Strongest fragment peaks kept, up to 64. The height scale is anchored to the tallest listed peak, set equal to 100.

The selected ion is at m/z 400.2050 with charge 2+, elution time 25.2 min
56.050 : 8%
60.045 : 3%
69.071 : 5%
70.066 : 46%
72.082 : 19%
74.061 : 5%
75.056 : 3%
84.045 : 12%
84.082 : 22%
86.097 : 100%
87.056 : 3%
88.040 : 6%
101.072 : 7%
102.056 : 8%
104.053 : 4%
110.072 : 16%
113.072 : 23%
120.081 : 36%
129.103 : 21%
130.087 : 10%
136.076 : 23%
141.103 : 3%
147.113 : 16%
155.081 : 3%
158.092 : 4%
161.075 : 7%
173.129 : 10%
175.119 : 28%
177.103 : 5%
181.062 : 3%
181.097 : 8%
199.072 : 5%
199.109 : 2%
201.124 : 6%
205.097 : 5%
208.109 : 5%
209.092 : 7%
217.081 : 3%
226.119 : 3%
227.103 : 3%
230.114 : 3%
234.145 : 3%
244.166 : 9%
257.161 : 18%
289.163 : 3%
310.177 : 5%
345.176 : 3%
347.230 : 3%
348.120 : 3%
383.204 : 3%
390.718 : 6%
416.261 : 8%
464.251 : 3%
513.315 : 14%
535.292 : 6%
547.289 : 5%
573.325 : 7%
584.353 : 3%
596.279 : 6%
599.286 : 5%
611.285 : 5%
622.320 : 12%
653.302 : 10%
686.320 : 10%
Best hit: ISAAM(ox)YK - confident
Mods: oxidation on M5 | Elemental formula: C35H58N8O11S | Cleavages seen: 4 of 6 | Neutral mass: 798.395 Da
Fragment assignments: 60.045: immonium S, 84.082: immonium K-NH3, 86.097: immonium L/I, 104.053: immonium M, 129.103: y1-H2O, 130.087: y1-NH3, 136.076: immonium Y, 147.113: y1, 173.129: a2, 201.124: b2, 230.114: int(SAA), 244.166: a3, 310.177: y2, 464.251: y4-CH4SO, 535.292: y5-CH4SO, 599.286: y5, 622.320: y6-CH4SO, 653.302: b6, 686.320: y6

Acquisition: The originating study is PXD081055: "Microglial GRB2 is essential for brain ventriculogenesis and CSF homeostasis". Sample species: Mus musculus. The protease here was trypsin. Recorded with HCD fragmentation (instrument: Q Exactive Plus).